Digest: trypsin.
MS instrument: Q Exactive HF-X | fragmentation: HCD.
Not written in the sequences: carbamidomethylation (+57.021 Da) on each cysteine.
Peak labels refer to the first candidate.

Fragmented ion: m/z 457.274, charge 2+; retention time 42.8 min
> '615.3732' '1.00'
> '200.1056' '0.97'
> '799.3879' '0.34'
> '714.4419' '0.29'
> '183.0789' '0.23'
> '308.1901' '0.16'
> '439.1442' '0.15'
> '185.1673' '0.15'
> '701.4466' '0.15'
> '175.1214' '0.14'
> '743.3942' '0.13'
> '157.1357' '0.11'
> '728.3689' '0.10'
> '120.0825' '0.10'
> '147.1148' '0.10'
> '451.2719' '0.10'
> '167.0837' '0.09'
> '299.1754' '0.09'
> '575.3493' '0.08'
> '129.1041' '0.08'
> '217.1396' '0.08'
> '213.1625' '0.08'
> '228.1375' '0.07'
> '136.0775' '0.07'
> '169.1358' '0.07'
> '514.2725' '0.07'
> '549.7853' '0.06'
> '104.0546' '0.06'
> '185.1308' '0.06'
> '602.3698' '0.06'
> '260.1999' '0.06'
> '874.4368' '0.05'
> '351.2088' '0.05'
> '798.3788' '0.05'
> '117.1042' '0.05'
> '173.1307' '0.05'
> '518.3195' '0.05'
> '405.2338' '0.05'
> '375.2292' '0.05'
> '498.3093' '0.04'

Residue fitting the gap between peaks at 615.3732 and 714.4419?
Peak-to-peak difference 99.0687; matches valine (V), residue mass 99.0684.

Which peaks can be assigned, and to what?
175.1214	y1
405.2338	y3
518.3195	y4
615.3732	y5
308.1901	y5^2+
714.4419	y6
200.1056	b2
299.1754	b3
183.0789	b2-NH3
185.1673	internal LV-CO
213.1625	internal LV
228.1375	internal QV
104.0546	M immonium

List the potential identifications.
AQVPLVMR [99%]

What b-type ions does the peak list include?
b2 and b3.

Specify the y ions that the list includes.
y1, y3, y4, y5 and y6.

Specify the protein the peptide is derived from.
Alpha-ketoacid dehydrogenase subunit beta (RAK27_09515, A0AAW9JZJ1, Carnobacterium maltaromaticum), residues 109 to 116.